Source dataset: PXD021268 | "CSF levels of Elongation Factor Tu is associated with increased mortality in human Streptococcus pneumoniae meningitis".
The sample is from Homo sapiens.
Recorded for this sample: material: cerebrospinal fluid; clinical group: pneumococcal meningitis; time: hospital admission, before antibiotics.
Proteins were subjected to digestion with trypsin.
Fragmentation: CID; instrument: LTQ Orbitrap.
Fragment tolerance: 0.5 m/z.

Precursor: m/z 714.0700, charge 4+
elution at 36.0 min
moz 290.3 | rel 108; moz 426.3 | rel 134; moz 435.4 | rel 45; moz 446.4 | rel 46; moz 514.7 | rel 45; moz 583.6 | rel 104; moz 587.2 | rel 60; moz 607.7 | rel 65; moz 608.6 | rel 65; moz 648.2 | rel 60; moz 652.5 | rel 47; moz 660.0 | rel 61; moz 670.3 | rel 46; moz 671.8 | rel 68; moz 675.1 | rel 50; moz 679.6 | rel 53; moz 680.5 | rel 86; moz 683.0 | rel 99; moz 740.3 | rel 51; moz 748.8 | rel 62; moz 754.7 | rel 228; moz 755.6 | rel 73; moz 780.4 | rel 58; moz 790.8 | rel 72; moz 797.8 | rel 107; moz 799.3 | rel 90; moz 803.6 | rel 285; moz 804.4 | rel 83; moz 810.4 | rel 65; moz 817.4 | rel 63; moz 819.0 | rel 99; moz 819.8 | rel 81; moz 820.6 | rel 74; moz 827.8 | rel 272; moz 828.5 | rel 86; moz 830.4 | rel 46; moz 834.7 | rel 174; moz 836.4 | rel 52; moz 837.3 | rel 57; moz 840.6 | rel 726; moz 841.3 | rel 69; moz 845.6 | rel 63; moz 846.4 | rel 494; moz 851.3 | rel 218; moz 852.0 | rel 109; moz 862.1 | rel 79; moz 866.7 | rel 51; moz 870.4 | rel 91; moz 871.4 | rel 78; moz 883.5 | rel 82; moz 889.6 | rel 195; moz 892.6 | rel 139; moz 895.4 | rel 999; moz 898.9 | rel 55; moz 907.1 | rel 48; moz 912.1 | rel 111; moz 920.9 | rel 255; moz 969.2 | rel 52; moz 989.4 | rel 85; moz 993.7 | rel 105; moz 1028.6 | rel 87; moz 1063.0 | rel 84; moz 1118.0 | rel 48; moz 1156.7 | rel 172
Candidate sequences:
1. LFQFHFH[+57.0215]WGSTNEHGSEHTVDGVK: 0.35
2. [+57.0215]-LFQFHFHWGSTNEHGSEHTVDGVK: 0.20
3. LFQFH[+57.0215]FHWGSTNEHGSEHTVDGVK: 0.20
Too few site-determining ions to place the modification firmly.
Ions assigned (best match): y16^2 = 827.8, y17^2 = 920.9, b21^3 = 851.3, y11^2 = 583.6, b22^3 = 870.4, y15^2 = 799.3, y10 = 1028.6, b12^2 = 780.4